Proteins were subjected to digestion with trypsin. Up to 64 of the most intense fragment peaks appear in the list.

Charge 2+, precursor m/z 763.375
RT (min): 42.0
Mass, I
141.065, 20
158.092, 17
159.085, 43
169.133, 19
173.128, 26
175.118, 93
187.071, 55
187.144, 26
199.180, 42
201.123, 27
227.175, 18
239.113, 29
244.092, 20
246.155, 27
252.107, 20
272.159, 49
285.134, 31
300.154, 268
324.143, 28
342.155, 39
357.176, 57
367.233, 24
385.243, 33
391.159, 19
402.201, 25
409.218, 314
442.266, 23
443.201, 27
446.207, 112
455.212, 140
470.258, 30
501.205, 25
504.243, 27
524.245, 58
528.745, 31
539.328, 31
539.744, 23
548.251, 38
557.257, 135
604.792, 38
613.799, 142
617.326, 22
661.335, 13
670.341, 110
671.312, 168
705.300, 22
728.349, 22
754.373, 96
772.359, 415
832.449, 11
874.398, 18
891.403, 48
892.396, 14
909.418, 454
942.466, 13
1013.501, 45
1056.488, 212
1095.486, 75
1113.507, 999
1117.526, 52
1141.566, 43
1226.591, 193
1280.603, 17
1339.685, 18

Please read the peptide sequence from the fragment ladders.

A precursor at m/z 763.375 with charge 2+ means a neutral mass of 1524.735 Da.

The y series is read from the C-terminus and starts from water plus a proton (19.018):
y1 175.118: +156.100 = R
y2 246.155: +71.037 = A
y3 409.218: +163.063 = Y
y4 524.245: +115.027 = D
y5 671.312: +147.067 = F
y6 772.359: +101.047 = T
y7 909.418: +137.059 = H
y8 1056.488: +147.070 = F
y9 1113.507: +57.019 = G
y10 1226.591: +113.084 = L/I
y11 1339.685: +113.094 = L/I
Remainder from the last y ion to MH+: 186.06 = tentatively A + D, or E + G, order unknown

b fragments, read from the N-terminus, starting with one proton (1.007):
b(n) 187.071: +186.064 = tentatively W, or A + D, or E + G, order unknown
b(n) 300.154: +113.083 = L/I
b(n) 470.258: +170.104 = tentatively A + V, or G + L/I, order unknown
b(n) 617.326: +147.068 = F
b(n) 1117.526: +500.200 = a gap that this step does not resolve
From the end of the b ladder to the whole peptide (MH+, less water): 390.21 = a gap that this step does not resolve

Combined: <186.064>LLGFHTFDYAR. These steps give only the mass of each gap. Any L could be I.

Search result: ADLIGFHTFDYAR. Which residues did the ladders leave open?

- AD: calculated 186.064, observed 186.064
Calculated mass 1524.736 Da; observed 1524.735 Da.

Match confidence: 99%
Matched peaks:
mz,ion
158.092,y1-NH3
175.118,y1
187.071,b2
199.180,internal LI-CO
227.175,internal LI
239.113,internal HT
246.155,y2
272.159,a3
285.134,internal FH
300.154,b3
342.155,internal GFH
409.218,y3
442.266,a5
443.201,internal GFHT
446.207,y7-H2O++
455.212,y7++
470.258,b5
501.205,internal HTFD
524.245,y4
528.745,y8++
548.251,y9-H2O++
557.257,y9++
604.792,y10-H2O++
613.799,y10++
617.326,b6
661.335,y11-H2O++
670.341,y11++
671.312,y5
772.359,y6
891.403,y7-H2O
892.396,y7-NH3
909.418,y7
1056.488,y8
1095.486,y9-H2O
1113.507,y9
1117.526,b10
1226.591,y10
1339.685,y11